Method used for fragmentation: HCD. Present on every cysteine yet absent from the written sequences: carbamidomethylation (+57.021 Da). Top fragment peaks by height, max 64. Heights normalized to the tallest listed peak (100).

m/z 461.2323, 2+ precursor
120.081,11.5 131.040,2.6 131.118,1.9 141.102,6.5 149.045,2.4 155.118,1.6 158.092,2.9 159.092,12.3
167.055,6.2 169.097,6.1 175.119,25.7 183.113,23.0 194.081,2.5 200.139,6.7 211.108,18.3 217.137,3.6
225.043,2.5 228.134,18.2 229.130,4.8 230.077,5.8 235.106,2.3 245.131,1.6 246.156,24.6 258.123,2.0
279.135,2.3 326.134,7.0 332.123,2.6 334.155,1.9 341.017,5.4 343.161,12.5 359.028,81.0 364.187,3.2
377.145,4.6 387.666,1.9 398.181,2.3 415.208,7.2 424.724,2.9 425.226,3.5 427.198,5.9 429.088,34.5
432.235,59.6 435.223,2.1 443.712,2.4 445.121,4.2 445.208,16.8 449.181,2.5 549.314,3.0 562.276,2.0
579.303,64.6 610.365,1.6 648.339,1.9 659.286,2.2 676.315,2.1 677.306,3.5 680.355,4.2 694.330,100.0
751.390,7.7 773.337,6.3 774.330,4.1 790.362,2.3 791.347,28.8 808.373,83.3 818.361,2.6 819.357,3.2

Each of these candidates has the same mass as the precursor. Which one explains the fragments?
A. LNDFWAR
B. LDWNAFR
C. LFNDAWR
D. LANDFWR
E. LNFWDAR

A (LNDFWAR). Compare the matched b and y ions: 9 for A, 2 for B, 3 for C, 2 for D and 6 for E.

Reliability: almost certain
Fragment assignments: 694.330 y5, 808.373 y6, 579.303 y4, 432.235 y3, 791.347 y6-NH3, 175.119 y1, 246.156 y2, 211.108 b2-NH3, 228.134 b2, 343.161 b3, 159.092 W immonium, 120.081 F immonium, 415.208 y3-NH3, 326.134 b3-NH3, 200.139 a2, 230.077 int ND, 229.130 y2-NH3, 377.145 int NDF, 677.306 y5-NH3, 158.092 y1-NH3, 449.181 int DFW, 790.362 y6-H2O, 659.286 b5-NH3, 676.315 b5, 562.276 y4-NH3, 258.123 int WA, 334.155 int FW